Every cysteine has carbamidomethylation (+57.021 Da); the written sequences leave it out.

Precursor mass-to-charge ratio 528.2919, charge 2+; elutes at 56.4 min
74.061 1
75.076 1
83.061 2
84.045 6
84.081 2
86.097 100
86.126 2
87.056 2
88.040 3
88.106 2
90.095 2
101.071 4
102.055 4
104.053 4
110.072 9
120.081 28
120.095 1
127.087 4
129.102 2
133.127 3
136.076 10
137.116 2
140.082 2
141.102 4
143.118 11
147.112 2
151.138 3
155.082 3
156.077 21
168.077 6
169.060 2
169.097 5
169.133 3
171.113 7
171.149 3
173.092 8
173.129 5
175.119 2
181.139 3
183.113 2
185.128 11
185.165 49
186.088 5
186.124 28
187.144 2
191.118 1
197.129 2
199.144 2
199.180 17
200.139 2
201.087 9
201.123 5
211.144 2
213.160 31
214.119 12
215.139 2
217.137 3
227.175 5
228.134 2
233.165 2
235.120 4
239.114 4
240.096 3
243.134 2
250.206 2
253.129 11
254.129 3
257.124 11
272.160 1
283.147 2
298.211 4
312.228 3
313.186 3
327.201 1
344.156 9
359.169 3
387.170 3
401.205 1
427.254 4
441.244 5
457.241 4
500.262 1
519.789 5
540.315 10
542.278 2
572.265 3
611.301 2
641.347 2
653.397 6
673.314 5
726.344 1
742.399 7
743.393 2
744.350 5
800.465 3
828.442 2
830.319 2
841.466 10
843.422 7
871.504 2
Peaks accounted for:
* 156.077 = y1 +H
* 257.124 = y2 +T
* 344.156 = y3 +S
* 457.241 = y4 +I
* 572.265 = y5 +D
* 673.314 = y6 +T
* 744.350 = y7 +A
* 843.422 = y8 +V
* 213.160 = b2 +LV
* 312.228 = b3 +V
* 239.114 = y2-H2O
* 726.344 = y7-H2O
* 185.165 = a2
* 143.118 = internal VA-CO
* 155.082 = internal AT-H2O
* 171.113 = internal VA
* 171.149 = internal VV-CO
* 173.092 = internal AT
* 173.129 = internal IS-CO
* 183.113 = internal IS-H2O
* 199.144 = internal VV
* 201.123 = internal IS
* 272.160 = internal VAT
* 401.205 = internal ATDI
* 74.061 = immonium T
* 86.097 = immonium L/I
* 88.040 = immonium D
* 110.072 = immonium H
Best hit: LVVATDISTH, 0.99
Elemental formula: C46H78N12O16
Backbone bonds with an ion: 8 of 9
Protein match: Dual E2 ubiquitin-conjugating enzyme/E3 ubiquitin-protein ligase BIRC6 (BIRC6, Q9NR09)
Order not fixed by the main ion series: L1-V2

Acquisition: Source organism: Homo sapiens. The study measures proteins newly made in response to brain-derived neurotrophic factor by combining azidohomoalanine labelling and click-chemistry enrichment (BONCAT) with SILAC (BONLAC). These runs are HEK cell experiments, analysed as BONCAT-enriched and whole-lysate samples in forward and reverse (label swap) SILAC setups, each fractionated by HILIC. Fragmentation was done with HCD.